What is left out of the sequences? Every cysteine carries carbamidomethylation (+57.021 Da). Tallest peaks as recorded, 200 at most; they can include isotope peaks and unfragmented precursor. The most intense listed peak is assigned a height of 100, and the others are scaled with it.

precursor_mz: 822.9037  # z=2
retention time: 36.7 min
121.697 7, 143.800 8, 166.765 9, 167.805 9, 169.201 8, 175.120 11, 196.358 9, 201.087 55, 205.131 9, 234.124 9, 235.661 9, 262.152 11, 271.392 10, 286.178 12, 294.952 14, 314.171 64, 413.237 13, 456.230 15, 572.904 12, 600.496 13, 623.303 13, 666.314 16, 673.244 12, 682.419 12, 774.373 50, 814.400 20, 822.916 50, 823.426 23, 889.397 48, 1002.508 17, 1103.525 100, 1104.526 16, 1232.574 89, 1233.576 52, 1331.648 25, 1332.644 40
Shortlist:
1) AEIVETIDNGFGHSR 99%
Mods: none
Formula: C70H109N21O25
Monoisotopic mass: 1643.7903 Da
Error: +1.5 ppm
Cleavages seen: 9 of 14
Source protein: Torsin-3A (TOR3A, Q9H497)
Position in protein: 308-322
Residues the ladder does not order: A1-E2, T6-I7, N9-F11, G12-H13
Matched peaks: y1+ at 175.12 | y2+ at 262.15 | y4+ at 456.23 | y7+ at 774.37 | y8+ at 889.40 | y10+ at 1103.53 | y11+ at 1232.57 | y12+ at 1331.65 | y12++ at 666.31 | b2+ at 201.09 | b3+ at 314.17 | b4+ at 413.24 | a3+ at 286.18 | parent-NH3++ at 814.40 | y10+ 13C at 1104.53 | y11+ 13C at 1233.58 | y12+ 13C at 1332.64

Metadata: This sample is of Homo sapiens origin. Peptides were fragmented with HCD.